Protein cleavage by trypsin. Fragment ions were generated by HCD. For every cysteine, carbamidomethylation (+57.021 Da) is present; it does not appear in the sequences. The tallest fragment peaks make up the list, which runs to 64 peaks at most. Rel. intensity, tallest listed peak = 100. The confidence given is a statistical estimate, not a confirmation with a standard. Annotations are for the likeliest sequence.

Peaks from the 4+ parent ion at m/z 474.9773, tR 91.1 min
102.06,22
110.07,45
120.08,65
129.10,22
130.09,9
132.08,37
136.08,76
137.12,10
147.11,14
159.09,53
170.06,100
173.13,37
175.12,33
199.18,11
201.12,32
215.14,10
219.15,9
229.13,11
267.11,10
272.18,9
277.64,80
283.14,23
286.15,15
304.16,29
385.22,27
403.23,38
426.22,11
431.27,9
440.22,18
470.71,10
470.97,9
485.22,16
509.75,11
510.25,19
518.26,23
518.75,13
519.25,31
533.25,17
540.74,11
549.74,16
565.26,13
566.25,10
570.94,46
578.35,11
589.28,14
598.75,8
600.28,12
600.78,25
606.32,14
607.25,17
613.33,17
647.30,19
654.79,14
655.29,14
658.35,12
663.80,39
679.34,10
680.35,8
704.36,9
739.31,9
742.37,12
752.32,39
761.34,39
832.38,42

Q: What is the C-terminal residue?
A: The residue is arginine (R).

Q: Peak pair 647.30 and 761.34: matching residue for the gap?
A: Taking the difference yields 114.04, in agreement with asparagine (N), residue mass 114.04.

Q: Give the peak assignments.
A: 175.12: y1 | 304.16: y2 | 403.23: y3 | 518.26: y4 | 647.30: y5 | 761.34: y6 | 832.38: y7 | 485.22: y8²⁺ | 549.74: y9²⁺ | 607.25: y10²⁺ | 663.80: y11²⁺ | 570.94: y14³⁺ | 286.15: b4²⁺ | 533.25: b8²⁺ | 385.22: y3-H2O | 540.74: y9-H2O²⁺ | 598.75: y10-NH3²⁺ | 654.79: y11-H2O²⁺ | 655.29: y11-NH3²⁺ | 277.64: b4-NH3²⁺ | 739.31: b12-NH3²⁺ | 272.18: a2 | 470.71: precursor-NH3⁴⁺ | 267.11: int(EH) | 102.06: Imm-E | 110.07: Imm-H | 159.09: Imm-W

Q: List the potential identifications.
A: WLRN[Deamidated]IDEHANEDVER, 95%

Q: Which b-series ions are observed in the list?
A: b4 and b8.